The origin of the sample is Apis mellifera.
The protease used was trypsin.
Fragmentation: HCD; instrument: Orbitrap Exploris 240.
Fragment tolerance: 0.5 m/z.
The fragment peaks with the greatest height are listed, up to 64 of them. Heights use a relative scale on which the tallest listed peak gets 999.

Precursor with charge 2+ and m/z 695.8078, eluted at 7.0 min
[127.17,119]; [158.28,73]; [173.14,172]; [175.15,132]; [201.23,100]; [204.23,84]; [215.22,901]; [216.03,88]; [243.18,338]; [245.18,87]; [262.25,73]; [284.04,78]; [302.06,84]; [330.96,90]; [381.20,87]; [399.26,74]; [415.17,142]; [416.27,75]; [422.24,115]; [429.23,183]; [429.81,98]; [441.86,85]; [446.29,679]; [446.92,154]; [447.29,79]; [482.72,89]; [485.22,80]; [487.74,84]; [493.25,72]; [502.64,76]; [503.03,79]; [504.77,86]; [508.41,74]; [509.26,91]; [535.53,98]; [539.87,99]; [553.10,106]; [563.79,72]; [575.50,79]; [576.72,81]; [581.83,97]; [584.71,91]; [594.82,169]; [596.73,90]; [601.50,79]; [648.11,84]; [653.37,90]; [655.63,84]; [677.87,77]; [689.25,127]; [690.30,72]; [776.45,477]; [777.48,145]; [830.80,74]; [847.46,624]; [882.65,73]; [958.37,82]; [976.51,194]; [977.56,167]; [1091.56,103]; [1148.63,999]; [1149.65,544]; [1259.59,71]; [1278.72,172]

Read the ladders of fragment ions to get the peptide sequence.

Taking the precursor at m/z 695.8078 with its charge of 2+, we get a neutral mass of 1389.601 Da.

Take water plus a proton (19.018) as the start and read the y series from the C-terminus:
y1 175.15: +156.13 = R
y2 262.25: +87.10 = S
y4 446.29: +184.04 = a gap that fits A + L/I, or P + S (order open)
y5 575.50: +129.21 = E
y6 689.25: +113.75 = N
y7 776.45: +87.20 = S
y8 847.46: +71.01 = A
y9 976.51: +129.05 = E
y10 1091.56: +115.05 = D
y11 1148.63: +57.07 = G
Remainder from the last y ion to MH+: 241.98 = a gap that fits E + L/I, or K/Q + N (order open)

b ions read from the N-terminal end; the starting point is a proton (1.007):
b2 243.18: +242.17 = a gap that fits E + L/I, or K/Q + N (order open)
b4 415.17: +171.99 = a gap that fits A + T, or D + G (order open)

Reading, N- to C-terminus: [242.17 Da]GDEASNE[184.04 Da]SR (unresolved stretches are given as masses).

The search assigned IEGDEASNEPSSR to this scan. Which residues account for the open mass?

- IE: calculated 242.127, observed 242.17
- PS: calculated 184.085, observed 184.04
Total: 1389.601 Da calculated, 1389.601 Da from the precursor.

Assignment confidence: 99%
Peaks accounted for: 158.28 [y_1-NH3+] | 175.15 [y_1+] | 215.22 [a_2+] | 243.18 [b_2+] | 245.18 [y_2-NH3+] | 262.25 [y_2+] | 415.17 [b_4+] | 429.23 [y_4-NH3+] | 446.29 [y_4+] | 575.50 [y_5+] | 689.25 [y_6+] | 690.30 [y_6+ iso1] | 776.45 [y_7+] | 777.48 [y_7+ iso1] | 847.46 [y_8+] | 976.51 [y_9+] | 1091.56 [y_10+] | 1148.63 [y_11+] | 1149.65 [y_11+ iso1] | 1259.59 [y_12-H2O+]